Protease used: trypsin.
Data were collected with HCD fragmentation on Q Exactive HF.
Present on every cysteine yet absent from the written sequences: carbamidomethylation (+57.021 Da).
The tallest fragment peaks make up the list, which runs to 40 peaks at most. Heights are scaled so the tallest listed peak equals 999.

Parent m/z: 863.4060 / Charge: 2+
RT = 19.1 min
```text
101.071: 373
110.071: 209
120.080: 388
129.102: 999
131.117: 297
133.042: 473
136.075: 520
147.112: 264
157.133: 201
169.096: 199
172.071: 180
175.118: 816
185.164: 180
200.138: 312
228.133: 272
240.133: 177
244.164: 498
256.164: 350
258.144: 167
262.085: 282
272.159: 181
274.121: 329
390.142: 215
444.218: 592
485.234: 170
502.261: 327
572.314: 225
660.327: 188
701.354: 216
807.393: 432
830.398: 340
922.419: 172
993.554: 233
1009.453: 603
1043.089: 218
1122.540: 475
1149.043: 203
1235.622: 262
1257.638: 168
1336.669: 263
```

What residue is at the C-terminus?
Arginine (R)

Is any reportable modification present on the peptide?
Yes, the following: oxidation on M1.

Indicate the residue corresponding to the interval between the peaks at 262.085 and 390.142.
The spacing of 128.057 matches glutamine (Q), whose residue mass is 128.059.

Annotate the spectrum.
m/z 175.118: y(1)
m/z 1009.453: y(9)
m/z 1122.540: y(10)
m/z 807.393: y(7)
m/z 120.080: F immonium
m/z 101.071: Q immonium
m/z 502.261: y(4)
m/z 262.085: b(2)
m/z 1336.669: y(12)
m/z 1235.622: y(11)
m/z 390.142: b(3)
m/z 660.327: y(6)
m/z 922.419: y(8)
m/z 485.234: y(4)-NH3

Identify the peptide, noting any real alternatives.
1) M[Oxidation]NQTLLSDFGTPTER	99%

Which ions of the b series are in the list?
b2 and b3.

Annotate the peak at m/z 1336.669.
What appears at m/z 1336.669 is y(12), namely the last 12 residues (TLLSDFGTPTER), charge 1+.